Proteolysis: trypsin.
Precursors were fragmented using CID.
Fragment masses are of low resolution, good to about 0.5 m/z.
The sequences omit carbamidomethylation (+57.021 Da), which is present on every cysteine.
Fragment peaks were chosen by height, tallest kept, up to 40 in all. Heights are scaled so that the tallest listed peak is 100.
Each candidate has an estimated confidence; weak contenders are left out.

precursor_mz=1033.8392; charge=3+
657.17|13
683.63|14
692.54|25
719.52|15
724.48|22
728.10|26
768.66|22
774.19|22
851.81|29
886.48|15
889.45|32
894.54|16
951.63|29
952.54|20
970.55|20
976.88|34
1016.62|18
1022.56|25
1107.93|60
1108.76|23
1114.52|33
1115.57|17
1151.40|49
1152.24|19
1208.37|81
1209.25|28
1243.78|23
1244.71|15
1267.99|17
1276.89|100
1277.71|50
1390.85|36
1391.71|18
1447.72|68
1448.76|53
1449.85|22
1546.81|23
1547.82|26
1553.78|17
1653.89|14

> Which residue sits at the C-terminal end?
It is lysine (K).

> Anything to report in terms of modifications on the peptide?
No.

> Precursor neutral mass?
3098.496 Da, calculated as (m/z − 1.00728) × 3.

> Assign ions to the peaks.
{"951.63": "y8", "1114.52": "y9 +Y", "1243.78": "y10 +E", "1447.72": "y12 +GF", "724.48": "y12 2+", "1546.81": "y13 +V", "774.19": "y13 2+", "1107.93": "y20 2+", "1151.40": "y21 2+ +S", "1208.37": "y22 2+ +N", "1276.89": "y23 2+ +H", "851.81": "y23 3+", "889.45": "y24 3+ +I", "976.88": "y26 3+ +FD", "886.48": "b8", "657.17": "b12 2+", "692.54": "b13 2+ +A", "728.10": "b14 2+ +A", "1553.78": "b15 +V", "768.66": "b15-H2O 2+", "894.54": "y7 or y16 2+", "1390.85": "y11 or y25 2+", "952.54": "y8 isotope", "1115.57": "y9 isotope", "1244.71": "y10 isotope", "1448.76": "y12 isotope", "1547.82": "y13 isotope"}

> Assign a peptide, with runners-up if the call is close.
ATFDIHNSPLSEAAVVGFEYGYNVENKK, 99%

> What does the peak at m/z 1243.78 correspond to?
mz=1243.78; ion=y10; description=the last 10 residues (EYGYNVENKK), charge 1+

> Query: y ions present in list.
y8, y9, y10, y12, y13, y20, y21, y22, y23, y24 and y26.